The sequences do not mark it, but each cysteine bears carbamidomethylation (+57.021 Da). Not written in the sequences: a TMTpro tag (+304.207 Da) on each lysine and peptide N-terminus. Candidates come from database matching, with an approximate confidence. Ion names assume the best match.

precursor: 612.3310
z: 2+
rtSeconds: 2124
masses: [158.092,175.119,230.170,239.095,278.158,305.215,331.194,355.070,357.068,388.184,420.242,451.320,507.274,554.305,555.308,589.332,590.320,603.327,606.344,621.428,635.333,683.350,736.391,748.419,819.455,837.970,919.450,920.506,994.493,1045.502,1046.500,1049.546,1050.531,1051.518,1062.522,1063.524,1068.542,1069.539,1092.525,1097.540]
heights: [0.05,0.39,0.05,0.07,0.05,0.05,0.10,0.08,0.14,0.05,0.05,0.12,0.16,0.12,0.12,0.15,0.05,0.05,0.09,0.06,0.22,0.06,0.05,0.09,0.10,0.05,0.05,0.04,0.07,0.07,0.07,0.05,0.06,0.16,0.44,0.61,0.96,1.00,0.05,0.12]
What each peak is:
- y1, 175.119
- y5, 589.332
- b3, 635.333
- b4, 748.419
- b5, 819.455
- b6, 920.506
- b7, 1049.546
- y1-NH3, 158.092
- y3-NH3, 388.184
- p-H2O(2+), 603.327
- whole tag, 305.215
Plausible peptides:
1. SNELATER - 98%
PTMs: only the fixed ones
Elemental formula: C44[13C]7H87N13[15N]2O19
Precursor mass error: -0.3 ppm
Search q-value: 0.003
Protein: Myosin-11 (Myh11, O08638)
Organism: Mus musculus
Measured neutral mass: 1222.647 Da
Specificity: one end was not made by the enzyme

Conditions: Origin (species): Mus musculus. Cells lysed in RIPA buffer; proteins reduced, alkylated, TCA/acetone precipitated and digested; TMTpro labelling without fractionation; Orbitrap Fusion Lumos / Exploris 480 LC-MS/MS. Recorded for this sample: strain: 3T3-L1; material: preadipocytes; method: TMTpro labelling, no fractionation. Enzyme used for proteolysis: trypsin. Ions fragmented via HCD.